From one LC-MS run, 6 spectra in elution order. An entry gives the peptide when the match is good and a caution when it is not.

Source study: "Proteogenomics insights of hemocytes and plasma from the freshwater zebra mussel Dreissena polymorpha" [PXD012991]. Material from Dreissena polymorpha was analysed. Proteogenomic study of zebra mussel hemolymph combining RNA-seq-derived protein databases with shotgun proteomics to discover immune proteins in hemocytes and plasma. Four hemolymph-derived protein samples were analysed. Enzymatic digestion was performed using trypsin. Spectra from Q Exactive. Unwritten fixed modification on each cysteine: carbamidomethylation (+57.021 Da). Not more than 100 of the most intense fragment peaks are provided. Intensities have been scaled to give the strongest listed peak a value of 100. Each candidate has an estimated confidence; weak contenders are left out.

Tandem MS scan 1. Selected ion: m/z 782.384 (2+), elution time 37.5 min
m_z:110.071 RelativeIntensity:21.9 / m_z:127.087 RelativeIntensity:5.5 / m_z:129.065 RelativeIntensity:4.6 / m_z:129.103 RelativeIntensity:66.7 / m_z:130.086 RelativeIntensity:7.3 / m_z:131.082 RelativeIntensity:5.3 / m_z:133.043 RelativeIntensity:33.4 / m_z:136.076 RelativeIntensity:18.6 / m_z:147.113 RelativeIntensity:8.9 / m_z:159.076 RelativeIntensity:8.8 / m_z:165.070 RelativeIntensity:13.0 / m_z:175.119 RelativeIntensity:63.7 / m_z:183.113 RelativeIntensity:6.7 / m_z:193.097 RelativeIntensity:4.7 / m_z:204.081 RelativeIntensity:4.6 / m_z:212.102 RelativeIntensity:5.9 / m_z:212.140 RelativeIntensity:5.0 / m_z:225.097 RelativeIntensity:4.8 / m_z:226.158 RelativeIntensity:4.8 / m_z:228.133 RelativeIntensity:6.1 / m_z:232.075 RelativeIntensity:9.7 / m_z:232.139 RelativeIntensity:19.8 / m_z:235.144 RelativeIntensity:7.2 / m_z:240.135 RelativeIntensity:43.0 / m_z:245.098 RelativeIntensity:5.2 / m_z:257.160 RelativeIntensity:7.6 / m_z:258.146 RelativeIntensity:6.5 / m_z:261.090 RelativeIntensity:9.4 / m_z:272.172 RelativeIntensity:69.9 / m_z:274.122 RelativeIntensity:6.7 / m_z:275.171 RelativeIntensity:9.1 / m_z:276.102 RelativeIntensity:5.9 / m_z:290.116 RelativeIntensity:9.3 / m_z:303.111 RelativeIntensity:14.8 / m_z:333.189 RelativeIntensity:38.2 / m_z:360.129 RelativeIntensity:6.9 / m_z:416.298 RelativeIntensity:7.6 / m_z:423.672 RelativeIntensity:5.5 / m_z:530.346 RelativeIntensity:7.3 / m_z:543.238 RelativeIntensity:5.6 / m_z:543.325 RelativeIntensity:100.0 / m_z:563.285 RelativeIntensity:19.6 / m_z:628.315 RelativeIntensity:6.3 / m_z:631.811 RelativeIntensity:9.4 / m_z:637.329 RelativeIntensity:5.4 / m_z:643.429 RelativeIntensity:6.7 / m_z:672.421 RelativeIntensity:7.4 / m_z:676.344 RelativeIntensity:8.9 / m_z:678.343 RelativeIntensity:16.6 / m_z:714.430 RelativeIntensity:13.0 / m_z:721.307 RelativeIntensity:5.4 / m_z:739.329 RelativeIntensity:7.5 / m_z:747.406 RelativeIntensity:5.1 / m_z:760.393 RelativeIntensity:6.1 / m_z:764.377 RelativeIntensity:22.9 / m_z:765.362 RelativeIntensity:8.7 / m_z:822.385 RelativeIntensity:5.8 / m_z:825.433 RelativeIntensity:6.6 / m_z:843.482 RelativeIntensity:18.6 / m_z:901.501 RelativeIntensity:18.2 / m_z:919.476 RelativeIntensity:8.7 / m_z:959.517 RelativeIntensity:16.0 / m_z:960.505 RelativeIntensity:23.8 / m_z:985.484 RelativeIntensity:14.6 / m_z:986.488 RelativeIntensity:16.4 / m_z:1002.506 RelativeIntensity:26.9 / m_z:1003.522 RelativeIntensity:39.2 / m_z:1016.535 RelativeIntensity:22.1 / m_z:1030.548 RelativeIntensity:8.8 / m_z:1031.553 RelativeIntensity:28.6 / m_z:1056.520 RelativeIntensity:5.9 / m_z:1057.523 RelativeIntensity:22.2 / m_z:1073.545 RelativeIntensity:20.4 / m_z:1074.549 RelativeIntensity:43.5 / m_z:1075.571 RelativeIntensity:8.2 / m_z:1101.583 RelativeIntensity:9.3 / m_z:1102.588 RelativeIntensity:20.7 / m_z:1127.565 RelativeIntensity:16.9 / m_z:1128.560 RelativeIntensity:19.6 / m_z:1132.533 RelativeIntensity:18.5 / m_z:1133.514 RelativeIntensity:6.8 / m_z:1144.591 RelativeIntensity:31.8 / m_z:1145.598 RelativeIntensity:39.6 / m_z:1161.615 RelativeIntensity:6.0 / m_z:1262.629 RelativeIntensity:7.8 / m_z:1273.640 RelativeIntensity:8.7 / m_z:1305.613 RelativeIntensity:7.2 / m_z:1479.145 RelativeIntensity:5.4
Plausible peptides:
1) SAMEQDEELNKLR via the M+1 peak | very strong
Fragment ions: 131.08 a2, 159.08 b2, 175.12 y1, 290.12 b3, 416.30 y3, 530.35 y4, 628.32 y10-H2O^2, 637.33 y10^2, 643.43 y5, 901.50 y7, 1016.54 y8, 1127.57 y9-NH3, 1128.56 y9-NH3 13C, 1144.59 y9, 1145.60 y9 13C, 1273.64 y10

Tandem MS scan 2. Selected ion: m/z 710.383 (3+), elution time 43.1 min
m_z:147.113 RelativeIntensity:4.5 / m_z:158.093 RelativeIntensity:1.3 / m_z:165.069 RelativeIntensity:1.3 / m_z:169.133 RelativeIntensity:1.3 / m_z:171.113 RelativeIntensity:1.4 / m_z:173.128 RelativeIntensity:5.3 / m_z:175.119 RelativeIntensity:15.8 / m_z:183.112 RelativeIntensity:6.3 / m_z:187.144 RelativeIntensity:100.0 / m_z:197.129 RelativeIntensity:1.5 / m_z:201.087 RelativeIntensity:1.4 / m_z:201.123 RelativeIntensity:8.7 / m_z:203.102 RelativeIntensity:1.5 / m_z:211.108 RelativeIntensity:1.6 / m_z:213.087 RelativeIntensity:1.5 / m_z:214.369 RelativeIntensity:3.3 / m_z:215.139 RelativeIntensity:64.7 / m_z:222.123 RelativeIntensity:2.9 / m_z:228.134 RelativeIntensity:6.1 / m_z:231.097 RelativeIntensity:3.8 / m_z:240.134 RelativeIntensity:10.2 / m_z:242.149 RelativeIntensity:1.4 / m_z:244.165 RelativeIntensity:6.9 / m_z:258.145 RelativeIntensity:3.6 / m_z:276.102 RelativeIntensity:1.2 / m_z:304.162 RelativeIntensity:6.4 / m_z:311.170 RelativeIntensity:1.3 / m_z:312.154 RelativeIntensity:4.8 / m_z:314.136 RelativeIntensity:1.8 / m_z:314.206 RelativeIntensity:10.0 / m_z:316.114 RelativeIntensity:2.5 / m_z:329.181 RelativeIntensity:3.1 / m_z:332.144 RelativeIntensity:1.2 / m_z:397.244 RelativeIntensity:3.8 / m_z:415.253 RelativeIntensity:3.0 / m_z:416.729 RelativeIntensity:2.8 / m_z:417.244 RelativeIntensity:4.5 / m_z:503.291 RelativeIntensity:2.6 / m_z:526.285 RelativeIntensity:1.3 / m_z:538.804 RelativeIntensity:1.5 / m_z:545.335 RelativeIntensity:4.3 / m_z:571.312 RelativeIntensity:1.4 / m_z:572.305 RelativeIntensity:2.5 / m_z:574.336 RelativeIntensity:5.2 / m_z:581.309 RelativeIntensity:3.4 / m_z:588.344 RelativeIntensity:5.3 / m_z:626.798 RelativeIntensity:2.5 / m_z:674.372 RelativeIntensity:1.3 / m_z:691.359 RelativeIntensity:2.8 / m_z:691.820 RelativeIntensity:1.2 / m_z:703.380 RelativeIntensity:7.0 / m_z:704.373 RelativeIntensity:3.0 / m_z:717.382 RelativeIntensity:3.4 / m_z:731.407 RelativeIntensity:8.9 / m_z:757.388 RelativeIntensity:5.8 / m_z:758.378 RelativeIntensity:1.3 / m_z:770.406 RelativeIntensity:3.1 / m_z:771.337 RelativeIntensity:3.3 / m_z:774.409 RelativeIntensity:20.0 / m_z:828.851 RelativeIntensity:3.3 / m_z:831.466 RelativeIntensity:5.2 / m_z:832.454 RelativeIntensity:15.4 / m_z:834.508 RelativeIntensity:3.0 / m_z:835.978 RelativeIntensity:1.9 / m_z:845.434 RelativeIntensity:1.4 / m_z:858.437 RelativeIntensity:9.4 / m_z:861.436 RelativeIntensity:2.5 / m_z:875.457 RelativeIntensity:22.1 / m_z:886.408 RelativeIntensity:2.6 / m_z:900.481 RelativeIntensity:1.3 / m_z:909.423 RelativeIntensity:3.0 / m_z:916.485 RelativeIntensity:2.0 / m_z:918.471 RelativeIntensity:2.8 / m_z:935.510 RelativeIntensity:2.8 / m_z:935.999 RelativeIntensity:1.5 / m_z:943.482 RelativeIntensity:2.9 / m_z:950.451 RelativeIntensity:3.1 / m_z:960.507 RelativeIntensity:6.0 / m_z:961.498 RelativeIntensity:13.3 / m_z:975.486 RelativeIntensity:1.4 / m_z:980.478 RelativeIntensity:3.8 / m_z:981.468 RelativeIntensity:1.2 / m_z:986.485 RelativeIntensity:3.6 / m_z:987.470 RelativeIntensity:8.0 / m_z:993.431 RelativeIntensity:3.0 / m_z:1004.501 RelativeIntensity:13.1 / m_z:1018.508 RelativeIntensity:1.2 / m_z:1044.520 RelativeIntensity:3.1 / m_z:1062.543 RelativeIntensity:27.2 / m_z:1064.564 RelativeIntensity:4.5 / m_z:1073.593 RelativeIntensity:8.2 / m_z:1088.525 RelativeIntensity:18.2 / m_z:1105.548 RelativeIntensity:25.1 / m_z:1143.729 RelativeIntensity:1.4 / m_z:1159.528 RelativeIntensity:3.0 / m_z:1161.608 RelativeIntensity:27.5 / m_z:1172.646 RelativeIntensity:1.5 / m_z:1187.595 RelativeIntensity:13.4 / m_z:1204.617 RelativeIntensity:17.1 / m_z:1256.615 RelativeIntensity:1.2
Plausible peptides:
1) EKAELQQQ[Deamidated]VLEKEASVAAR via the M+1 peak | very weak
2) EKAELQQ[Deamidated]QVLEKEASVAAR via the M+1 peak | very weak
3) EKAELQ[Deamidated]QQVLEKEASVAAR via the M+1 peak | very weak
Fragment ions (top candidate): 158.09 y1-NH3, 175.12 y1, 240.13 b2-H2O, 258.15 b2, 311.17 b3-H2O, 312.15 b3-NH3, 329.18 b3, 503.29 y5, 571.31 b5, 574.34 y6, 703.38 y7, 704.37 p-NH3^3, 770.41 y14-H2O^2, 831.47 y8, 900.48 y16^2, 936.00 y17^2, 943.48 y9-NH3, 960.51 y9, 1064.56 p^2, 1073.59 y10, 1172.65 y11

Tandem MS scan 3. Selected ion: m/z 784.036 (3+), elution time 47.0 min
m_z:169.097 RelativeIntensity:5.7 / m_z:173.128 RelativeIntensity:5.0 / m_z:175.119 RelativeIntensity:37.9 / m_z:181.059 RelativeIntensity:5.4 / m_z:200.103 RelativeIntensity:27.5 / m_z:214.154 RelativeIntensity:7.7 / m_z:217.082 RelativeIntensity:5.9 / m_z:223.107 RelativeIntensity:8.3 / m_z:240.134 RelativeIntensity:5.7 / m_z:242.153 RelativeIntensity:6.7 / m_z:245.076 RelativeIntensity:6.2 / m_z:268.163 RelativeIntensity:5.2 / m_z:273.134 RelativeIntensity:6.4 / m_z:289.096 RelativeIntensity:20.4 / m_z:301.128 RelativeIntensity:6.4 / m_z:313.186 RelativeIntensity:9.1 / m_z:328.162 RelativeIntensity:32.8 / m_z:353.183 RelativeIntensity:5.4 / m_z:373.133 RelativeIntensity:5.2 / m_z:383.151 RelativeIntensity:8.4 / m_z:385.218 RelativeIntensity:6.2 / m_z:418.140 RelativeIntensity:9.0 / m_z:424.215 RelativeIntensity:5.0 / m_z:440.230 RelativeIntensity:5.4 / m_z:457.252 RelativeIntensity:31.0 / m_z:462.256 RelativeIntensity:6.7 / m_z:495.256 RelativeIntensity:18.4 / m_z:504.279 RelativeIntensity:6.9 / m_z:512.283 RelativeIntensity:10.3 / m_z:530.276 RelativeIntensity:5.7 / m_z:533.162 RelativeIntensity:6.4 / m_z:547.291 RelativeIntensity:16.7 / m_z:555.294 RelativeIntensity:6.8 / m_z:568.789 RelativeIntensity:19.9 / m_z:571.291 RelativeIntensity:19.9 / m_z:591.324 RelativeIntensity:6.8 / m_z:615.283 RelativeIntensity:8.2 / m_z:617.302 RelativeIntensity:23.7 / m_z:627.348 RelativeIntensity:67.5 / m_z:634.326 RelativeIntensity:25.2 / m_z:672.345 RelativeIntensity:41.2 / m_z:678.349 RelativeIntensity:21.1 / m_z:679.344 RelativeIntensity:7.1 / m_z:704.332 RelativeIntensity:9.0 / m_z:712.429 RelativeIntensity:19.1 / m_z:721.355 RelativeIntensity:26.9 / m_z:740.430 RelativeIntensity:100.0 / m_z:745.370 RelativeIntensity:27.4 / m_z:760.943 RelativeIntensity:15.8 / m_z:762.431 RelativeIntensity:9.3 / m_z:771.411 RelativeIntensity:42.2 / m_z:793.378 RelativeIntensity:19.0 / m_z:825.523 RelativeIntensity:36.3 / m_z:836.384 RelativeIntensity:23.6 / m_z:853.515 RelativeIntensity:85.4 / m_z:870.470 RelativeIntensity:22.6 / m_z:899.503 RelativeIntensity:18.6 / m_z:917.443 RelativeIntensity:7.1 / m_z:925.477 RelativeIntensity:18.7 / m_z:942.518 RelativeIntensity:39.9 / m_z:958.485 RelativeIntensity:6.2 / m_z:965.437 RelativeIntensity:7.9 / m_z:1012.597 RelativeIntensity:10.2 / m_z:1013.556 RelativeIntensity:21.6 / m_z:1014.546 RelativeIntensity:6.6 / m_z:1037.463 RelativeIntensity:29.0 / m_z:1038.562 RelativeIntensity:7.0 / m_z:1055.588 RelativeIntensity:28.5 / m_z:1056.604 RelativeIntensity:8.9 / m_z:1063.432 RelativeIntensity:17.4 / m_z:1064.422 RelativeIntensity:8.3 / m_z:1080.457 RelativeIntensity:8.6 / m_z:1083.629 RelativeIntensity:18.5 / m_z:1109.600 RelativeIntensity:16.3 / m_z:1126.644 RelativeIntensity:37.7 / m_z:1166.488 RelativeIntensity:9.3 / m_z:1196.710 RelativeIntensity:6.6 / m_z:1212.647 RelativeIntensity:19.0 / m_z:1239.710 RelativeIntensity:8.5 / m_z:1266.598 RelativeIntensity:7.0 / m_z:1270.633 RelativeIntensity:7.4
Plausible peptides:
1) LRDIEIICQEDEDSSSNK[Carbamyl]R | strong
Fragment ions: 175.12 y1, 373.13 QED internal, 385.22 b3, 418.14 CQE internal, 530.28 y4-NH3, 533.16 CQED internal, 547.29 y4, 617.30 y5-NH3, 627.35 b5, 634.33 y5, 704.33 y6-NH3, 721.36 y6, 740.43 b6, 825.52 a7, 836.38 y7, 853.52 b7, 965.44 y8, 1013.56 b8, 1063.43 y9-NH3, 1080.46 y9, 1270.63 b10

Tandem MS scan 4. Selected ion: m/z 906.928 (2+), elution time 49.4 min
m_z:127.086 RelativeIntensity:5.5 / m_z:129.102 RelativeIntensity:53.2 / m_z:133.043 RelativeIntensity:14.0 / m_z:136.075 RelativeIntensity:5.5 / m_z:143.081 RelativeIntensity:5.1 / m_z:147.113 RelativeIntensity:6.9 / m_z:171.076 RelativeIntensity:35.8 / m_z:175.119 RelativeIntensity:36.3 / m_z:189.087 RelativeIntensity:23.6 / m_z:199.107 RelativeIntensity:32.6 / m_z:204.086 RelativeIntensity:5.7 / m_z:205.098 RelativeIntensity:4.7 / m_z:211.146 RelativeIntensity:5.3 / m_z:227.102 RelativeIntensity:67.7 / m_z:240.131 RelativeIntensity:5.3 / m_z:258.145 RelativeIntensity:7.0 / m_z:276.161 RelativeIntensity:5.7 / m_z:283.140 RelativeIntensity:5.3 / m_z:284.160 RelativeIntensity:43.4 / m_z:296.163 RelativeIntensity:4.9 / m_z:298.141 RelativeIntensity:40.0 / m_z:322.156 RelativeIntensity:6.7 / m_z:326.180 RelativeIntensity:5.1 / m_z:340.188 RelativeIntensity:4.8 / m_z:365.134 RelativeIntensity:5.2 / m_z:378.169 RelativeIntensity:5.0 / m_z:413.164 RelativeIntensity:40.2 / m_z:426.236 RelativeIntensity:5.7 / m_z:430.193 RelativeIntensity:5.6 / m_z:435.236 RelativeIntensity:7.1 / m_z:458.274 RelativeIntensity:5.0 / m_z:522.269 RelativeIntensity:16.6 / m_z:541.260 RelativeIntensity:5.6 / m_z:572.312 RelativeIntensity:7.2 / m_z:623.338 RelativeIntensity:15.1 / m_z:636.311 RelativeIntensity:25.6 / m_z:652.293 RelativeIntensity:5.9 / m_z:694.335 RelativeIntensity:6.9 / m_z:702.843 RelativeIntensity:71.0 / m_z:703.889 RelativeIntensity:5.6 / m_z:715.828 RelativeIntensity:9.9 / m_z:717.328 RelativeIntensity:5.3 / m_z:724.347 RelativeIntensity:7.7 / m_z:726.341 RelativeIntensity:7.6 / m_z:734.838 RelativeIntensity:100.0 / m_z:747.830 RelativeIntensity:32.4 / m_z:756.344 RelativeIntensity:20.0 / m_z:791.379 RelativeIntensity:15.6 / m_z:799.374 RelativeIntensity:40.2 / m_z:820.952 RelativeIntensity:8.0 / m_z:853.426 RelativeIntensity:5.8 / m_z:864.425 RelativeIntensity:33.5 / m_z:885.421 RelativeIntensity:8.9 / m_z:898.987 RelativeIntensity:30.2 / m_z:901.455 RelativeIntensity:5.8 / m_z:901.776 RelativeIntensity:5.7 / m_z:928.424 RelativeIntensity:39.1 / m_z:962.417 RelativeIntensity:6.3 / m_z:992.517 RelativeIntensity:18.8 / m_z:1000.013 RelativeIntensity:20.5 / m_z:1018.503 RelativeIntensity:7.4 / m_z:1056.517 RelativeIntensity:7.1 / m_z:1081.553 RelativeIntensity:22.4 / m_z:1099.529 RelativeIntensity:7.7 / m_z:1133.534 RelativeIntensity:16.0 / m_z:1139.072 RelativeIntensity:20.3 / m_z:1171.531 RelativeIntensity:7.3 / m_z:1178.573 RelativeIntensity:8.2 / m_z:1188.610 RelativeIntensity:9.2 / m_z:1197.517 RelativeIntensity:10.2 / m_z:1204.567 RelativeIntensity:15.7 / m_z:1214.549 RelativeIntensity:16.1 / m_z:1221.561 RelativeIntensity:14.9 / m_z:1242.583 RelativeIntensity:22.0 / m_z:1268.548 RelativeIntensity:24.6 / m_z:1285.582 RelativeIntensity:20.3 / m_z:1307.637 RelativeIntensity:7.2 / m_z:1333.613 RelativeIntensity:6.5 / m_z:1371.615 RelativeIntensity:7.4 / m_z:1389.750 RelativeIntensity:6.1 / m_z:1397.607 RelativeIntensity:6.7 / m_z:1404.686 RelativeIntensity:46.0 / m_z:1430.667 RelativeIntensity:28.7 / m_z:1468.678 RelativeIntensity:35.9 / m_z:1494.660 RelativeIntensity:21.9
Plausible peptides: none found

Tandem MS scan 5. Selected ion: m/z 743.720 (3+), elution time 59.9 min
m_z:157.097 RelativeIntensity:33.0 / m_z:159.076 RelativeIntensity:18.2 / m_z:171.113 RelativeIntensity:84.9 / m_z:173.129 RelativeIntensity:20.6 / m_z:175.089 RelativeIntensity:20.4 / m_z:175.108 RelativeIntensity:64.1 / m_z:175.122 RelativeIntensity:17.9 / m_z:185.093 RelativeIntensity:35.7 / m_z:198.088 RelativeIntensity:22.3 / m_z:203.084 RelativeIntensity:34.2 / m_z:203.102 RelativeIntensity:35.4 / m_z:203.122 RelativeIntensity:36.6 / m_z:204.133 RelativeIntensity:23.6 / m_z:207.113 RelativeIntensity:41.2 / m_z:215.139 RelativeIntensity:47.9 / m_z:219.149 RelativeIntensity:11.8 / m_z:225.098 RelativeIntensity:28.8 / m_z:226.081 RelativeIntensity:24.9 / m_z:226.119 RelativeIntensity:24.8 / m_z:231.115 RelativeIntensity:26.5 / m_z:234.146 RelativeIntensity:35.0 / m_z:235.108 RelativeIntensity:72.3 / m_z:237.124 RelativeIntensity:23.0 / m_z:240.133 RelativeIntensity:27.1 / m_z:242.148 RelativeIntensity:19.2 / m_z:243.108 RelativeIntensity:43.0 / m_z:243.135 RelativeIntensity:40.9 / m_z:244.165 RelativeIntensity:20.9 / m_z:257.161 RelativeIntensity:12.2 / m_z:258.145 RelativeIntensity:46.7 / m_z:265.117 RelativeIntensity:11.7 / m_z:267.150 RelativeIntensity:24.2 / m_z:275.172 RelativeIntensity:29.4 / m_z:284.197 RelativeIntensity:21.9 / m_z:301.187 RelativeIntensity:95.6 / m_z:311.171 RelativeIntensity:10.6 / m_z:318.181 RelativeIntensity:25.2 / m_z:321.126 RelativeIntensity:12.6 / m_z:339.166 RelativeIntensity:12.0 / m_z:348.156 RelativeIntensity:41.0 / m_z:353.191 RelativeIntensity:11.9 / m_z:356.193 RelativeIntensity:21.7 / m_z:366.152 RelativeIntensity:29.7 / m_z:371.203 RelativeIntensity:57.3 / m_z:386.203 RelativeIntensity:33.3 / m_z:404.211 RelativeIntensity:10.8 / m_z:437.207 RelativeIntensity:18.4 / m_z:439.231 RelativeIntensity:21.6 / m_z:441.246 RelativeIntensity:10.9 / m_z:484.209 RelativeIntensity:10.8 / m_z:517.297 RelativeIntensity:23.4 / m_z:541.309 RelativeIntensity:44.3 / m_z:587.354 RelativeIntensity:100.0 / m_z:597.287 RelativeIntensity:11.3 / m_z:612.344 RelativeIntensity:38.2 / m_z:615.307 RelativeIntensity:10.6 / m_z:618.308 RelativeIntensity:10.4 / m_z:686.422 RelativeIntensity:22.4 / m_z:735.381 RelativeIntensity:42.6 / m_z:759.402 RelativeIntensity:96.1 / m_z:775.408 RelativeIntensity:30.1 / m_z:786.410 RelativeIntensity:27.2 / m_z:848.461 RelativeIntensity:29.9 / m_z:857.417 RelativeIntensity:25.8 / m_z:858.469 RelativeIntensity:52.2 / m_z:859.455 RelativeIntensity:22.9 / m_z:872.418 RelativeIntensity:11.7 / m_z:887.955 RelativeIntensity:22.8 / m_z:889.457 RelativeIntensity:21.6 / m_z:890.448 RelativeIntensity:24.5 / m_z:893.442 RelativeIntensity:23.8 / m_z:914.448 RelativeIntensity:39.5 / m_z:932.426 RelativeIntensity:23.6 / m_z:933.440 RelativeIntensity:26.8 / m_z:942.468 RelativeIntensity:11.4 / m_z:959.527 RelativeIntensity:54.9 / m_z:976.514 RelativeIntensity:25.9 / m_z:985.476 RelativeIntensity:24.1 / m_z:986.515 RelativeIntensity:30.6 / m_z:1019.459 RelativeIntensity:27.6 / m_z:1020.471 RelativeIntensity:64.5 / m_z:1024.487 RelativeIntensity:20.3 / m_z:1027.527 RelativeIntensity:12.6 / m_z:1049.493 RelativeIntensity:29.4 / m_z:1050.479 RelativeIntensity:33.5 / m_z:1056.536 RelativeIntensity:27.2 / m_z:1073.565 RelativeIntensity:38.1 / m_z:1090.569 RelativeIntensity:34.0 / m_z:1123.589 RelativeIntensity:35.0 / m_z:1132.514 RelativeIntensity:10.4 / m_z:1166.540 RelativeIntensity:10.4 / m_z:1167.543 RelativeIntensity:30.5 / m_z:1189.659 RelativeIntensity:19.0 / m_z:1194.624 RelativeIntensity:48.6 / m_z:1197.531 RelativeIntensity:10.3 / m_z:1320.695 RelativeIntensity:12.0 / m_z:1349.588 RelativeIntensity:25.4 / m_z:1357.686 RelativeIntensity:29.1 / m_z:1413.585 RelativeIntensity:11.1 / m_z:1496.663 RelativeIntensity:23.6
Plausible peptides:
1) AVIEEKDELQNTVNQLEQK via the M+1 peak | very strong
Fragment ions: 171.11 b2, 257.16 y2-H2O, 258.15 y2-NH3, 275.17 y2, 284.20 b3, 356.19 LQN internal, 371.20 y6-H2O^2, 386.20 y3-H2O, 404.21 y3, 517.30 y4, 735.38 b13^2, 759.40 y6, 858.47 y7, 914.45 b8, 959.53 y8, 1027.53 b9, 1056.54 y9-NH3, 1073.57 y9

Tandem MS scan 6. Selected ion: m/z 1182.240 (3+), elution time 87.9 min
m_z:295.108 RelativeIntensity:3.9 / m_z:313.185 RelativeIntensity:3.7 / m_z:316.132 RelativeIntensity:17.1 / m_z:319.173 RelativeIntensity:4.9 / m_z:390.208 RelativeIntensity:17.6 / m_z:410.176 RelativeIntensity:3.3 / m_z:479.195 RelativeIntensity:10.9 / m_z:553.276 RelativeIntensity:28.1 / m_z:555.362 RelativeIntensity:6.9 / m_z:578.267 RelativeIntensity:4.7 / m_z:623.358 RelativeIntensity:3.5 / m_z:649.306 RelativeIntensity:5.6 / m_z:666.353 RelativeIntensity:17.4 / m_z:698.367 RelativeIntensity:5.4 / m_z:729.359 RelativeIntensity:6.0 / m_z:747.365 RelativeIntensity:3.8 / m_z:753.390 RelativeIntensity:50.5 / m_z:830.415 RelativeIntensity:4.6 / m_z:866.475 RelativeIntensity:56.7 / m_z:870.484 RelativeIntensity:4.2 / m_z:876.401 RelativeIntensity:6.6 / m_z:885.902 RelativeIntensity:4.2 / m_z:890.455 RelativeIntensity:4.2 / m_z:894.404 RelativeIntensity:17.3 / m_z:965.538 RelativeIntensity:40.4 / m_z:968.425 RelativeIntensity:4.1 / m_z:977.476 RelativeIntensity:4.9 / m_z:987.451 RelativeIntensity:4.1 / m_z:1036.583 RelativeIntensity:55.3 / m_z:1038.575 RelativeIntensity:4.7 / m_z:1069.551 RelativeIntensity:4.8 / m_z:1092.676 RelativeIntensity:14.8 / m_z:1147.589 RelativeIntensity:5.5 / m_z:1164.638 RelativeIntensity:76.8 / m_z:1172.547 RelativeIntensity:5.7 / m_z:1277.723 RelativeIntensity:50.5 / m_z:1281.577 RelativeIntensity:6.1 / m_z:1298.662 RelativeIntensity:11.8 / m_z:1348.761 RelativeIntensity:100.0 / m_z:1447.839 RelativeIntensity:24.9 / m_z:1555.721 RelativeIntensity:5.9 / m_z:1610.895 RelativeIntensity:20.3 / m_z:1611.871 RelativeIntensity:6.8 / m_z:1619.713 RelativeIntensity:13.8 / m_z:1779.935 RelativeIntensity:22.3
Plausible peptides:
1) EKSMEIMFETFRTPASYISMTPVLSLYASGR via the M+2 peak | weak
Fragment ions: 319.17 y3, 390.21 y4, 553.28 y5, 666.35 y6, 753.39 y7, 866.48 y8, 965.54 y9